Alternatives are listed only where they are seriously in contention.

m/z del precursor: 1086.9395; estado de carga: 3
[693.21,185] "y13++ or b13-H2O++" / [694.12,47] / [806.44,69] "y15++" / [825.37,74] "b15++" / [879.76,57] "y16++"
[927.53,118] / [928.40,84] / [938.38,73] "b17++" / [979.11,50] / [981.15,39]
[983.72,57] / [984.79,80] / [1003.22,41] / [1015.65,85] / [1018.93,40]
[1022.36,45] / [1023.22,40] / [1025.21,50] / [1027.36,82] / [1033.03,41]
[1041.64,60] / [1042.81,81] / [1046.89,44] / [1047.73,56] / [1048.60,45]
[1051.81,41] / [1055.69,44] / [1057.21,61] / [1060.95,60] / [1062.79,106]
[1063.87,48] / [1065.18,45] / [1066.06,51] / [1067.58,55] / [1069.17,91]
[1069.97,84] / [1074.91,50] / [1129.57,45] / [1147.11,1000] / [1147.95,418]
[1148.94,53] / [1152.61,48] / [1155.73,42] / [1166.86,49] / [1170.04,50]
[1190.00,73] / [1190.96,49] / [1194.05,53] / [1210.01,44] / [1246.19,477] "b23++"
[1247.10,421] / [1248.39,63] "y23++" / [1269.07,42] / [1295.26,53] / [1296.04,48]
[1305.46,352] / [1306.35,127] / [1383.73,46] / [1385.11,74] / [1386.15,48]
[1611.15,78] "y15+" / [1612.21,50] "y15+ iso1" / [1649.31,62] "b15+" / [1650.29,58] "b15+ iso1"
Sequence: VLRPQGLFVGSTFVFPEPPPPIDGIINPVR [tentative]
Observed mass: 3257.797 Da

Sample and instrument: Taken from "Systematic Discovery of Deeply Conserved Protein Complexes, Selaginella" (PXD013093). Source species: Selaginella moellendorffii. Conditions of this sample: run type: fraction series; material: green tissue; extract: native protein extract, size exclusion chromatography; fraction: SEC fraction 23. Enzyme used for proteolysis: trypsin. Instrument = Orbitrap Fusion Lumos. Fragment masses are of low resolution, good to about 0.5 m/z.